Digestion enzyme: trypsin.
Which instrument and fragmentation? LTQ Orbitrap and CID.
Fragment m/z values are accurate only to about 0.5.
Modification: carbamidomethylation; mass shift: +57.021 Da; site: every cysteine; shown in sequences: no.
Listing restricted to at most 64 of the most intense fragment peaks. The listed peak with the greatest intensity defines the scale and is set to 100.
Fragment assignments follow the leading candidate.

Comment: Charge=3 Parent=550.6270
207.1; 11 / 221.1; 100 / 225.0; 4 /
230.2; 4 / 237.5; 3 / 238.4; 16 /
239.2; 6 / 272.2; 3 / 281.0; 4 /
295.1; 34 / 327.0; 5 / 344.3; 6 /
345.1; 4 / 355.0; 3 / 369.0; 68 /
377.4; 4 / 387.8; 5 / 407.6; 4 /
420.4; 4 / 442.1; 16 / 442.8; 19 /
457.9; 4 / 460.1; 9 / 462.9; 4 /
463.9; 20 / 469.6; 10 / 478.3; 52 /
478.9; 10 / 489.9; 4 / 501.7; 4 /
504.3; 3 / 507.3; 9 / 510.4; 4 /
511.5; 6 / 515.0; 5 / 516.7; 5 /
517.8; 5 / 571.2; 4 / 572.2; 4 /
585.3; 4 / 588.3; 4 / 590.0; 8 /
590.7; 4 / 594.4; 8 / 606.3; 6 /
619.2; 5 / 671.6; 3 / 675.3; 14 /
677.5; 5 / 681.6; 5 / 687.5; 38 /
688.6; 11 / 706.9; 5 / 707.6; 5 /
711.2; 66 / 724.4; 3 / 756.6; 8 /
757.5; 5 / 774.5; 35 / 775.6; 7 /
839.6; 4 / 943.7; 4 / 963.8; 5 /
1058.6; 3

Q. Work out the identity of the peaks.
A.
590.0  y6
675.3  y12++
711.2  y13++
774.5  y14++
463.9  b4
681.6  b13++
327.0  y3-H2O
515.0  y5-H2O

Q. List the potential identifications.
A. TKAYQDQKPGTSGLR
Chance of being right: 99%

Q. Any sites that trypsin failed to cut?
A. Yes; the enzyme missed 1, after K2.

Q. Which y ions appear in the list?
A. y6, y12, y13 and y14.